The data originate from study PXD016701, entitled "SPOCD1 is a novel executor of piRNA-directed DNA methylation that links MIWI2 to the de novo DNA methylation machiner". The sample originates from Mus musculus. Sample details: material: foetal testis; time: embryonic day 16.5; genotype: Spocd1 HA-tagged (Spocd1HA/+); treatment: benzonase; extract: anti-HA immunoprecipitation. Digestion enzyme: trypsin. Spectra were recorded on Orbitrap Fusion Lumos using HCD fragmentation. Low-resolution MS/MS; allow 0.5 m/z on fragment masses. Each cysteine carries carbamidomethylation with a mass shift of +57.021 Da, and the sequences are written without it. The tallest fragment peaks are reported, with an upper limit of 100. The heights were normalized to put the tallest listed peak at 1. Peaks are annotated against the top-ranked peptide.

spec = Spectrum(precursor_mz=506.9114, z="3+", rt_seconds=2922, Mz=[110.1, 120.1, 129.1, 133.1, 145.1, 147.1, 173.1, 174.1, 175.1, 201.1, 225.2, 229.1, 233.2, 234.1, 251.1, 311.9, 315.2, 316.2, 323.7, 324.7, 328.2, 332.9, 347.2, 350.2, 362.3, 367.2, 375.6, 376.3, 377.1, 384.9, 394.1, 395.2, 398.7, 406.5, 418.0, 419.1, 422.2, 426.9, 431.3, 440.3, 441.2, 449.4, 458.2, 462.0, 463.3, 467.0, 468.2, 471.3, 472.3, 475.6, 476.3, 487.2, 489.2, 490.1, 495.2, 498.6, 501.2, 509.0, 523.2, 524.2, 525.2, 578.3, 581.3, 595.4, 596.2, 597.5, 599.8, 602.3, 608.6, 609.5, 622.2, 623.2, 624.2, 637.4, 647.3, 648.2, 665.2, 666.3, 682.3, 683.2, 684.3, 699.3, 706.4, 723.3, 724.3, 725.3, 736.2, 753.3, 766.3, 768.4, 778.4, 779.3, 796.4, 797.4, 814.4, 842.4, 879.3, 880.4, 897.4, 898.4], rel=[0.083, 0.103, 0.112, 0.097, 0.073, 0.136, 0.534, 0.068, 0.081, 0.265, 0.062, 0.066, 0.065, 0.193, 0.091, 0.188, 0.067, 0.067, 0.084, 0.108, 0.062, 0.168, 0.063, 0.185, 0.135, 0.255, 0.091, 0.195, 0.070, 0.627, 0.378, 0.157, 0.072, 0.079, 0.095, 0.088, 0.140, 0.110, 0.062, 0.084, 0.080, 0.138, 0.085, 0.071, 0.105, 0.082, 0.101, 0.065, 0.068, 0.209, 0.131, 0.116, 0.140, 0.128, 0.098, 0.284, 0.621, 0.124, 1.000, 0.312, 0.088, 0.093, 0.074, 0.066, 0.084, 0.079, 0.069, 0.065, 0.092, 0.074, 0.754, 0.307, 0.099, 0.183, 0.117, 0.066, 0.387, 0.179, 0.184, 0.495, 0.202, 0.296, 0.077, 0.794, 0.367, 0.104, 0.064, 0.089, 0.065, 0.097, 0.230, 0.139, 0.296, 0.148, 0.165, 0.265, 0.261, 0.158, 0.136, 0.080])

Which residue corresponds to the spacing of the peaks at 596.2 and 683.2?
For a gap of 87.0, the match is serine (S), with residue mass 87.0.

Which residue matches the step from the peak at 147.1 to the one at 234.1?
Gap: 87.0 | Match: serine (S) | Residue mass: 87.0

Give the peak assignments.
- 147.1: y1
- 234.1: y2
- 394.1: y3
- 523.2: y4
- 622.2: y5
- 723.3: y6
- 362.3: y6^2+
- 422.2: b5
- 596.2: b7
- 683.2: b8
- 796.4: b9
- 398.7: b9^2+
- 897.4: b10
- 449.4: b10^2+
- 129.1: y1-H2O
- 578.3: b7-H2O
- 778.4: b9-H2O
- 879.3: b10-H2O
- 665.2: b8-H2O or y12-H2O^2+
- 501.2: parent-H2O^3+
- 110.1: Imm-H
- 524.2: y4 isotope
- 623.2: y5 isotope
- 684.3: b8 isotope
- 724.3: y6 isotope
- 779.3: b9-H2O isotope
- 797.4: b9 isotope
- 880.4: b10-H2O isotope
- 898.4: b10 isotope

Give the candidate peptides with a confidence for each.
GGGLHSSSLTVECSK
Conf.: confident, 99%